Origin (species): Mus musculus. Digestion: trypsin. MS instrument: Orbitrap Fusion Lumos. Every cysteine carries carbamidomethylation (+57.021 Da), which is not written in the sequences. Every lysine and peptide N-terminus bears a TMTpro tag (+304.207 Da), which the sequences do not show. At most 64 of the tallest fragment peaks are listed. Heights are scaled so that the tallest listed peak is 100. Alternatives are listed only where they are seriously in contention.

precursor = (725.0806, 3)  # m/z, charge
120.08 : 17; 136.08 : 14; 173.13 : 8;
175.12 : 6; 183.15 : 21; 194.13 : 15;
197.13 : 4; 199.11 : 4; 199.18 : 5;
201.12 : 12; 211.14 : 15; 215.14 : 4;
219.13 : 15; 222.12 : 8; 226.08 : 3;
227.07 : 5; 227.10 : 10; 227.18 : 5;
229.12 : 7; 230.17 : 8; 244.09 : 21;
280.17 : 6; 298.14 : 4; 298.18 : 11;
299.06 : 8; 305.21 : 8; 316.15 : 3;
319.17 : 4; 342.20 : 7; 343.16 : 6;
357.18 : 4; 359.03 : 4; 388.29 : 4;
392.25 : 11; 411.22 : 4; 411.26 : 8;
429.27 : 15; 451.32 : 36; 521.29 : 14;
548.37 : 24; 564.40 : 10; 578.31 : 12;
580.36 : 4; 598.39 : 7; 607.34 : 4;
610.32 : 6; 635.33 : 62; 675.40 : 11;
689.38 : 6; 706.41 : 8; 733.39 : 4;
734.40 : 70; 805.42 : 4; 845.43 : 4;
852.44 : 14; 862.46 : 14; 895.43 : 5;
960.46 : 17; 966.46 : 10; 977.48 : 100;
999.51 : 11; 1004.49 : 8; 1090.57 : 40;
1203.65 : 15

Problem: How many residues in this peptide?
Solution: Its length is 17 residues.

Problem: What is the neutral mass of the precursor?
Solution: Taking the proton mass 1.00728 off the m/z and then multiplying by 3 gives 2172.220 Da.

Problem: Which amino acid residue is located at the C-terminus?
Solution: L/I = leucine or isoleucine.

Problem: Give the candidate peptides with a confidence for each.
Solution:
- SENVQDLLLLDVTPLSL - confident, 99%

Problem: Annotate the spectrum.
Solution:
mz,ion
977.48,b6
734.40,b4
635.33,b3
1090.57,b7
244.09,internal EN
183.15,internal PL-CO
960.46,b6-NH3
429.27,y4
1203.65,b8
211.14,internal PL
219.13,y2
862.46,b5
521.29,b2
201.12,y2-H2O
298.18,internal VTP
392.25,b1
305.21,intact tag
706.41,a4
411.26,y4-H2O
342.20,internal DLL
229.12,internal DL
280.17,internal VTP-H2O
343.16,internal ENV
227.18,internal LL
199.18,internal LL-CO
199.11,internal TP
298.14,internal DVT-H2O
357.18,internal QDL
845.43,b5-NH3
607.34,a3
316.15,internal DVT
226.08,internal EN-H2O

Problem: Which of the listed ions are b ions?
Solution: b1, b2, b3, b4, b5, b6, b7 and b8.

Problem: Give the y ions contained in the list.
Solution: y2 and y4.

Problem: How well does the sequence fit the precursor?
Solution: The deviation from the calculated m/z of 725.0811 is -0.7 ppm.